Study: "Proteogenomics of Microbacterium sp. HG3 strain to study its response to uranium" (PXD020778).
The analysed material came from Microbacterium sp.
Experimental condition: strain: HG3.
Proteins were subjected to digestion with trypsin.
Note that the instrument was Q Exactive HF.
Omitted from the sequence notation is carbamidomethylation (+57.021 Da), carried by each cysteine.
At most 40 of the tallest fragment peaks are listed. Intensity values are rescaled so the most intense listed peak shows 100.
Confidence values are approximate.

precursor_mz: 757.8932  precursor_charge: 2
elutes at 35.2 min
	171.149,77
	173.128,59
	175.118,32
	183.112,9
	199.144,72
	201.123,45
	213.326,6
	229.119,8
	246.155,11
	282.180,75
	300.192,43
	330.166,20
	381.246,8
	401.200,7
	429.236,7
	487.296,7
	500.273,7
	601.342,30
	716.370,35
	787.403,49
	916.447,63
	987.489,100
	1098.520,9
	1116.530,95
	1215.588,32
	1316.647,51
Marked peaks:
y(1): 175.118
y(2): 246.155
y(5): 487.296
y(6): 601.342
y(7): 716.370
y(8): 787.403
y(9): 916.447
y(10): 987.489
y(11): 1116.530
y(12): 1215.588
y(13): 1316.647
b(2): 199.144
b(3): 300.192
y(11)-H2O: 1098.520
b(3)-H2O: 282.180
b(4)-H2O: 381.246
a(2): 171.149
VT-CO internal: 173.128
VT-H2O internal: 183.112
VT internal: 201.123
VE internal: 229.119
TVE internal: 330.166
TVEA internal: 401.200
VTVE internal: 429.236
Interpretation: VVTVEAEADNAAVAR
Confidence: 0.99
Runners-up: none close
Molecular formula: C63H107N19O24
Calculated monoisotopic mass: 1513.7736 Da
Share of listed intensity explained: 99%
Bond coverage: 11 of 14
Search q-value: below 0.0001
Neutral mass: 1513.772 Da